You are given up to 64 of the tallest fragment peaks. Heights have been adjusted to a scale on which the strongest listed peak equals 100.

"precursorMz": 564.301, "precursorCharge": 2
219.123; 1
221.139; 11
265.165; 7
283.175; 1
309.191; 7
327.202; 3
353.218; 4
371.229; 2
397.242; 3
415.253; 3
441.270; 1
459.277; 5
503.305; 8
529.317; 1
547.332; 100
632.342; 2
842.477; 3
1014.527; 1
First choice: IGDPLLENTR (0.90)
Modifications: none
Molecular formula: C48H82N14O17
Calculated mass: 1126.5982 Da
Share of listed intensity explained: 4%
Bond coverage: 3 of 9
Neutral mass: 1126.587 Da
Peaks accounted for:
- 632.342: y5
- 842.477: y7
- 1014.527: y9

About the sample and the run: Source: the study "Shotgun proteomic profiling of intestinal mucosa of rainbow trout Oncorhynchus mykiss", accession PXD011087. The biological source of the sample is Oncorhynchus mykiss. Rainbow trout were bath-exposed to Yersinia ruckeri biotype 1 (CSF007-82) or biotype 2 (A7959-11), or mock-exposed to sterile broth, and the posterior intestinal mucosa was sampled to profile proteome changes. Pools of three fish form three biological replicates per group; these runs are the information-dependent acquisition runs at 3 days post exposure. The protease here was trypsin. Instrument = TripleTOF 5600.